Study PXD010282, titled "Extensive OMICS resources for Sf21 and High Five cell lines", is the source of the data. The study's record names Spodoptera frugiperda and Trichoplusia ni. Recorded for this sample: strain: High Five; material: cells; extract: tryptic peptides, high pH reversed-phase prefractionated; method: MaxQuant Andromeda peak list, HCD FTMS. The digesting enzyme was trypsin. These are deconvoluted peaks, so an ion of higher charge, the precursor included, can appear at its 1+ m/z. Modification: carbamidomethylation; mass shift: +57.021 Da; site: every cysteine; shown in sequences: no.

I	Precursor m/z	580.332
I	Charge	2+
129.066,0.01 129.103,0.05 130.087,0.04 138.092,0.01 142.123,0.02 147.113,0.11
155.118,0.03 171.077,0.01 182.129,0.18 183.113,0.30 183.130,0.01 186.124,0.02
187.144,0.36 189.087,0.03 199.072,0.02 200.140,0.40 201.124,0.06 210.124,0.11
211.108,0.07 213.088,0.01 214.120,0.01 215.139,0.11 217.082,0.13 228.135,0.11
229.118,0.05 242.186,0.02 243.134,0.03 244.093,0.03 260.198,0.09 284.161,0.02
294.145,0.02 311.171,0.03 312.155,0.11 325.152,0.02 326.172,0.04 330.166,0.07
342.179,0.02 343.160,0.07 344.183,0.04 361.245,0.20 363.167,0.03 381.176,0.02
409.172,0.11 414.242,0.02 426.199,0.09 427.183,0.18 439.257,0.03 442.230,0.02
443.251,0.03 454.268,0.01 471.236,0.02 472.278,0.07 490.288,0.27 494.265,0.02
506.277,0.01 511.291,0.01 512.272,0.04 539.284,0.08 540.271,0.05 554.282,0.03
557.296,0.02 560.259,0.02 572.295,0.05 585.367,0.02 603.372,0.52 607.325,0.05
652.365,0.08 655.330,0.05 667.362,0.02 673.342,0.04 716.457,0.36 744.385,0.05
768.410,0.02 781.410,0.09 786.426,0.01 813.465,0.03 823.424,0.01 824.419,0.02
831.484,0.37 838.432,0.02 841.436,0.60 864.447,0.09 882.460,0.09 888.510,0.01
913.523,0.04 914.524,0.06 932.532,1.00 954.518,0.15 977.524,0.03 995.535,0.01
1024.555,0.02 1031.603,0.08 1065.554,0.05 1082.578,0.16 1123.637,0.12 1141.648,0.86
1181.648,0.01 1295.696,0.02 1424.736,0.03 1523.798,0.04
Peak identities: 129.10 [y1-H2O], 130.09 [y1-NH3], 147.11 [y1], 183.11 [VT-H2O internal], 187.14 [TL-CO internal], 189.09 [TD-CO internal], 199.07 [TD-H2O internal], 200.14 [a2], 201.12 [VT internal], 210.12 [b2-H2O], 211.11 [b2-NH3], 215.14 [TL internal], 217.08 [TD internal], 228.14 [b2], 229.12 [DI internal], 242.19 [y2-H2O], 243.13 [IE internal], 260.20 [y2], 311.17 [b3-H2O], 312.16 [b3-NH3], 326.17 [IET-H2O internal], 330.17 [TDI internal], 344.18 [IET internal], 361.25 [y3], 426.20 [b4-H2O], 427.18 [b4-NH3], 443.25 [TDII internal], 472.28 [y4-H2O], 490.29 [y4], 539.28 [b5-H2O], 540.27 [b5-NH3], 557.30 [b5], 585.37 [y5-H2O], 603.37 [y5], 652.37 [b6-H2O], 716.46 [y6], 781.41 [b7-H2O], 831.48 [y7], 882.46 [b8-H2O], 914.52 [y8-H2O], 932.53 [y8], 995.54 [b9-H2O], 1031.60 [y9]
Proposed sequence: QVTDIIETLK
Confidence in the match: 0.99
Mods: none | Elemental formula: C51H90N12O18 | Share of listed intensity explained: 63% | Cleavages seen: 9 of 9 | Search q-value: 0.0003 | Neutral mass: 1158.649 Da